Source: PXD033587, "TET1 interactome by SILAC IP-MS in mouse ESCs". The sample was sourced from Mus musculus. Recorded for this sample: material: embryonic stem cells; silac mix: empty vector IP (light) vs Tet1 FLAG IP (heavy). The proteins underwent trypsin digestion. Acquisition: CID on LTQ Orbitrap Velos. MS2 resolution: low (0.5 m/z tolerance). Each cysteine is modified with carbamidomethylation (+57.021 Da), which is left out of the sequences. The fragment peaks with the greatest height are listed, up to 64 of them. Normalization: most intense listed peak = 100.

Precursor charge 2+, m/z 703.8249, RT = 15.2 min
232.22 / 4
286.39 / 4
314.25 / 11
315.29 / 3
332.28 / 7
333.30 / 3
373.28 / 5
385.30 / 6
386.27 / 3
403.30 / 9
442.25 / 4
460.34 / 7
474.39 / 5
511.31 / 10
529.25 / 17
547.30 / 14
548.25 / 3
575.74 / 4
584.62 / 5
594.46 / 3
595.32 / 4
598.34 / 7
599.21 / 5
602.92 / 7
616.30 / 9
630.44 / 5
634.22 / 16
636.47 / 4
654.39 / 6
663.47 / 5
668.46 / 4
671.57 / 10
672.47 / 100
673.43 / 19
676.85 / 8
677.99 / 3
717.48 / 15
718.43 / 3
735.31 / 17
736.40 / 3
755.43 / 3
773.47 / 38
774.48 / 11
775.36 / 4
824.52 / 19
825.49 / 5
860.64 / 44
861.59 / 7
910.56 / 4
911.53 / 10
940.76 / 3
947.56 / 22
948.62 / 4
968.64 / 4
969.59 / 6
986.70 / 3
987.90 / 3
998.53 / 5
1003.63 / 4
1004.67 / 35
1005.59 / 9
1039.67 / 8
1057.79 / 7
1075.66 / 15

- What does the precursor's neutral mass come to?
  1405.635 Da, found by subtracting 1.00728 from the m/z and multiplying the difference by 2.

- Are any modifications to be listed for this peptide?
  Yes, this peptide carries a heavy SILAC label on R14.

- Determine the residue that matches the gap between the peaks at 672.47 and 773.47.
  gap=101.00; residue=threonine (T); residue mass=101.05

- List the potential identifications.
  DSEAGSSTPTTSTR[+10.0083]
How sure: 99%

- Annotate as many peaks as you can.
  * 286.39 = y2
* 314.25 = b3-H2O
* 332.28 = b3
* 373.28 = y3
* 385.30 = b4-H2O
* 403.30 = b4
* 442.25 = b5-H2O
* 460.34 = b5
* 474.39 = y4
* 529.25 = b6-H2O
* 547.30 = b6
* 548.25 = b6 13C
* 602.92 = y12^2
* 616.30 = b7-H2O
* 634.22 = b7
* 654.39 = y6-H2O
* 672.47 = y6
* 673.43 = y6 13C
* 717.48 = b8-H2O
* 718.43 = b8-H2O 13C
* 735.31 = b8
* 736.40 = b8 13C
* 755.43 = y7-H2O
* 773.47 = y7
* 774.48 = y7 13C
* 860.64 = y8
* 861.59 = y8 13C
* 947.56 = y9
* 948.62 = y9 13C
* 1004.67 = y10
* 1005.59 = y10 13C
* 1075.66 = y11

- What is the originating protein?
  SWI/SNF-related matrix-associated actin-dependent regulator of chromatin subfamily A member 4 (Smarca4, Q3TKT4), residues 1383 to 1396.

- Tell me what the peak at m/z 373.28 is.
  m/z 373.28 is identified as y3, representing the last 3 residues (STR), charge 1+.